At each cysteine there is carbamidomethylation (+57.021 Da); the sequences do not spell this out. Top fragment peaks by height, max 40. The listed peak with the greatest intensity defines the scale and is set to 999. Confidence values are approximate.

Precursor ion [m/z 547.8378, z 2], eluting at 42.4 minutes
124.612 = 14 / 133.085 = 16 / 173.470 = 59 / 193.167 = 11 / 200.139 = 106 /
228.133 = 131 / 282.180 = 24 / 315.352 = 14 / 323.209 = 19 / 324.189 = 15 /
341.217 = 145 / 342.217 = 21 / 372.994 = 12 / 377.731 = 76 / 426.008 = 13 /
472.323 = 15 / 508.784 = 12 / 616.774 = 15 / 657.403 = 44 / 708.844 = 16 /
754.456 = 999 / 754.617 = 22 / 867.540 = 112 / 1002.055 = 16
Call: NLLPGQALIR (0.90)
PTMs: none; Chemical formula: C49H87N15O13; Error: +0.2 ppm; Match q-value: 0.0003; Protein: Nucleolar protein 16 (nop16, B6JXZ4); Protein's organism: Schizosaccharomyces japonicus; Residues the ladder does not order: N1-L2, G5-Q6, A7-R10
Annotation: y4+ = 472.323; y6+ = 657.403; y7+ = 754.456; y7++ = 377.731; y8+ = 867.540; b2+ = 228.133; b3+ = 341.217; b3-H2O+ = 323.209; b3-NH3+ = 324.189; a2+ = 200.139

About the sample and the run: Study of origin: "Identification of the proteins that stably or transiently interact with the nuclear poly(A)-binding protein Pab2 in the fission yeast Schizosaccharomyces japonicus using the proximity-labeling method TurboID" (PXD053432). The sample was prepared from Schizosaccharomyces japonicus. The sample: material: vegetative cells; genotype: Pab2-TurboID fusion; treatment: bait: Pab2-TurboID proximity labeling; extract: streptavidin enrichment of biotinylated proteins. For digestion, trypsin was used. Peptides were fragmented with HCD and the spectra were recorded on Orbitrap Fusion.